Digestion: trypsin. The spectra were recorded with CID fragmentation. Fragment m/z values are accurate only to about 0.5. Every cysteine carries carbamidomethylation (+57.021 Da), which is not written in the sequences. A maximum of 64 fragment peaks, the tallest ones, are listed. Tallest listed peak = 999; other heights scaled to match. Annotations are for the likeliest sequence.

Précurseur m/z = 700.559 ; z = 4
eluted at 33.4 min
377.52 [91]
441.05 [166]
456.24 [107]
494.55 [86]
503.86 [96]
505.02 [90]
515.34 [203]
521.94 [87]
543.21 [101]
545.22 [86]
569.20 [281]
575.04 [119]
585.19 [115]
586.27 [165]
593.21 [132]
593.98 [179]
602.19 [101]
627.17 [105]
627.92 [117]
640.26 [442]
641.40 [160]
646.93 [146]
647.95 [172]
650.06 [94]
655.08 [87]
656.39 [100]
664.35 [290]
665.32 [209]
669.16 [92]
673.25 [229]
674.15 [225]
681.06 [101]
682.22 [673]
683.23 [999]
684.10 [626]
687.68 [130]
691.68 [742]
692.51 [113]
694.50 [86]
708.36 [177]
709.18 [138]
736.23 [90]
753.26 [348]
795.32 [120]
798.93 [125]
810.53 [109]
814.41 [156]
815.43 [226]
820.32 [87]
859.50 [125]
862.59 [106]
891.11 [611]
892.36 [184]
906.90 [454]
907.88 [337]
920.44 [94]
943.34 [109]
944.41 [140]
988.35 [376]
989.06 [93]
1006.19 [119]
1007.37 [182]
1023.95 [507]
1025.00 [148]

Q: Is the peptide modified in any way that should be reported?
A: Nope.

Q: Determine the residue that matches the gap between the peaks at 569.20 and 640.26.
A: The interval measures 71.06 and matches alanine (A), residue mass 71.04.

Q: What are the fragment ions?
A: 441.05 is y3+ +EHR | 569.20 is y4+ +Q | 640.26 is y5+ +A | 753.26 is y6+ +L | 708.36 is y12++ | 814.41 is y14++ +PD | 891.11 is y23+++ | 920.44 is b8+ | 798.93 is b14++ | 906.90 is b16++ +TD | 988.35 is b17++ +Y | 1023.95 is b18++ +A | 683.23 is b18+++ | 641.40 is y5+ M+1

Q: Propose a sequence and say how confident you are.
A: KSGEYEPEDHPDPDTDYALAQEHR
Est. probability: 0.99